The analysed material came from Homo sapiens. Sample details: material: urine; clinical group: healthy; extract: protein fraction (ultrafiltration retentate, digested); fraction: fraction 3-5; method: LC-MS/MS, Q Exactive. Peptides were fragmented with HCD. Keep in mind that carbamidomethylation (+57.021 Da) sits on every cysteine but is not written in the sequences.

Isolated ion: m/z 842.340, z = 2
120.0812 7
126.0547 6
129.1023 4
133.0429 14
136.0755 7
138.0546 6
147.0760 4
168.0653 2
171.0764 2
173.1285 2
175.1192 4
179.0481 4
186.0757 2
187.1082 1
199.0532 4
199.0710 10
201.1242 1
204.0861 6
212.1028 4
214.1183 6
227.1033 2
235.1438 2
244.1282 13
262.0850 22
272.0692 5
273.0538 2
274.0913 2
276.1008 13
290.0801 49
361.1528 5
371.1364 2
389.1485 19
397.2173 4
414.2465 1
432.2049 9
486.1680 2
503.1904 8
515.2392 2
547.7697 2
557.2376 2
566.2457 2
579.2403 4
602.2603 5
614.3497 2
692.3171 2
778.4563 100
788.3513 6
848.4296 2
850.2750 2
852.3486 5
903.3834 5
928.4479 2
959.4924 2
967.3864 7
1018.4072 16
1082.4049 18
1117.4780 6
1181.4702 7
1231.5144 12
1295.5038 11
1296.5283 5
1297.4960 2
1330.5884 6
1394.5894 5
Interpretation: CEVNVDDCLM[Oxidation]RPC, probability 90%
Elemental formula: C64H106N20O25S4; Monoisotopic mass: 1682.6521 Da; Intensity explained: 56%; Backbone bonds with an ion: 11 of 12; Source protein: Protein delta homolog 2 (DLK2, Q6UY11); Residues: 171-183; Taxon: Homo sapiens; Stretches of unproven order: C1-E2
Assigned peaks: 133.0429 [a1], 179.0481 [y1], 214.1183 [int(VN)], 262.0850 [a2], 272.0692 [b2-H2O], 276.1008 [y2], 290.0801 [b2], 361.1528 [a3], 371.1364 [b3-H2O], 389.1485 [b3], 432.2049 [y3], 486.1680 [b4-NH3], 503.1904 [b4], 515.2392 [y4-CH4SO], 579.2403 [y4], 602.2603 [b5], 692.3171 [y5], 788.3513 [y6-CH4SO], 852.3486 [y6], 903.3834 [y7-CH4SO], 967.3864 [y7], 1018.4072 [y8-CH4SO], 1082.4049 [y8], 1117.4780 [y9-CH4SO], 1181.4702 [y9], 1231.5144 [y10-CH4SO], 1295.5038 [y10], 1330.5884 [y11-CH4SO], 1394.5894 [y11]